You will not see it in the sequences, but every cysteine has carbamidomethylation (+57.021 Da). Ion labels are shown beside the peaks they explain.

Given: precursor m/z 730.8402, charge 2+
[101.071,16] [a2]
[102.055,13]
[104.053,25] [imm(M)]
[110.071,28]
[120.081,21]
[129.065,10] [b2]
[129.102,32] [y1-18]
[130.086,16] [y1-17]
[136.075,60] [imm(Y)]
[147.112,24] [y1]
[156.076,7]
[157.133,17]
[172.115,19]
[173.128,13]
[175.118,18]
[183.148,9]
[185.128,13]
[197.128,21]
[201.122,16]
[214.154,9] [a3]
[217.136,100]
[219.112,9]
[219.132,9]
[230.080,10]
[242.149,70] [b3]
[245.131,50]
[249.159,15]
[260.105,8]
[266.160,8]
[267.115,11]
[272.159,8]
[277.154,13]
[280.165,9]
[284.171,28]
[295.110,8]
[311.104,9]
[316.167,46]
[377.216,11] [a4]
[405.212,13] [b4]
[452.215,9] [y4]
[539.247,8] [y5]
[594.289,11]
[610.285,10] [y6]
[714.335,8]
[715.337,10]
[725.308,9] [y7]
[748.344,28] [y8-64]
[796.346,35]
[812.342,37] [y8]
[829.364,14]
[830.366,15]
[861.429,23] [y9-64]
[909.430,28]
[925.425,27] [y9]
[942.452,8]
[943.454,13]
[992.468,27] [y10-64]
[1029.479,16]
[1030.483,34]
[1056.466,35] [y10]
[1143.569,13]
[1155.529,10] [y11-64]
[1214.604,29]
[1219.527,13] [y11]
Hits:
1) GALYMISDASGTM(ox)K, almost certain
Mods: oxidation on M13; Formula: C61H101N15O22S2; Precursor error: -2.0 ppm; Share of listed intensity explained: 40%; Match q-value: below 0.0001; Protein match: Scinderin like b (scinlb, A0A671XT38); Taxon: Sparus aurata; Neutral mass: 1459.666 Da; Order not fixed by the main ion series: G1-A2, G11-M13
Apparently also in the isolation window: MIALSIDSVEDHK [z=2] - b2 = 245.131, y2 = 284.171, b3 = 316.167, y6 = 714.335, y7 = 829.364, y8 = 942.452, y9 = 1029.479

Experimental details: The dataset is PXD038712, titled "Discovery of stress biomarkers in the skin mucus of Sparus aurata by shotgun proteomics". The sample material stems from Sparus aurata. Sample details: material: skin mucus; treatment: hypoxia. enzyme=trypsin. The experiment used Q Exactive as its mass spectrometer.